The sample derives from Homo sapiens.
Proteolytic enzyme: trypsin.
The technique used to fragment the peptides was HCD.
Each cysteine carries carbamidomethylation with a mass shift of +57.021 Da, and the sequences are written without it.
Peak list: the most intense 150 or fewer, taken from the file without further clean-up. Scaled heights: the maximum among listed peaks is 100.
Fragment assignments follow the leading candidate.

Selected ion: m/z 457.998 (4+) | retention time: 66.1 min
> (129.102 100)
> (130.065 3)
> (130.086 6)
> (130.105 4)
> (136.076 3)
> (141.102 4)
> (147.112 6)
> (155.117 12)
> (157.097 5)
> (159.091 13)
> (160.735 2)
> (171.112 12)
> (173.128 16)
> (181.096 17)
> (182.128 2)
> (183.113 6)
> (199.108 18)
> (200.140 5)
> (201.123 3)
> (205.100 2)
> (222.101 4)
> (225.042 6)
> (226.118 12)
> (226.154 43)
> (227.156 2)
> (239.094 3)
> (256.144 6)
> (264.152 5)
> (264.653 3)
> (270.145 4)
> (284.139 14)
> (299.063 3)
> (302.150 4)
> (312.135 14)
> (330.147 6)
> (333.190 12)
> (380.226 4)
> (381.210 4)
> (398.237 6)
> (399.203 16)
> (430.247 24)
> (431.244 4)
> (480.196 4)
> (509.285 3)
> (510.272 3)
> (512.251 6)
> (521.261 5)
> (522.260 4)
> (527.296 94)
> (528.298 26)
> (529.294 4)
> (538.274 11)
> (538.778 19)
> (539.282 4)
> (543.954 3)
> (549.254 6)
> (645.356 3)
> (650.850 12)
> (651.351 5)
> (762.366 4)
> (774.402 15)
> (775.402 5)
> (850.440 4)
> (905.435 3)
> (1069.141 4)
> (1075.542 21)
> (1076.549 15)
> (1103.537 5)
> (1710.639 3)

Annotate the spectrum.
147.112 [y(1)], 333.190 [y(2)], 430.247 [y(3)], 527.296 [y(4)], 264.152 [y(4)²⁺], 850.440 [y(6)], 1075.542 [y(8)], 538.274 [y(8)²⁺], 650.850 [y(10)²⁺], 543.954 [y(13)³⁺], 200.140 [b(2)], 398.237 [b(4)], 129.102 [y(1)-H2O], 130.086 [y(1)-NH3], 509.285 [y(4)-H2O], 510.272 [y(4)-NH3], 182.128 [b(2)-H2O], 183.113 [b(2)-NH3], 380.226 [b(4)-H2O], 381.210 [b(4)-NH3], 512.251 [b(5)-NH3], 270.145 [int APT], 312.135 [int PTM-H2O], 330.147 [int PTM], 549.254 [int PQWH], 774.402 [int PKPQWH], 159.091 [immonium W], 130.105 [y(1)-H2O isotope], 264.653 [y(4)²⁺ isotope], 528.298 [y(4) isotope], 651.351 [y(10)²⁺ isotope], 775.402 [int PKPQWH isotope], 1076.549 [y(8) isotope]

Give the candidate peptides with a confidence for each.
KAPTMPKPQWHPPWK - confident, 99%

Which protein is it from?
Pleiotropic regulator 1 (PLRG1, O43660), residues 181 to 195.

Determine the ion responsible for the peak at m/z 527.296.
That's y(4) at m/z 527.296, in other words the last 4 residues (PPWK), charge 1+.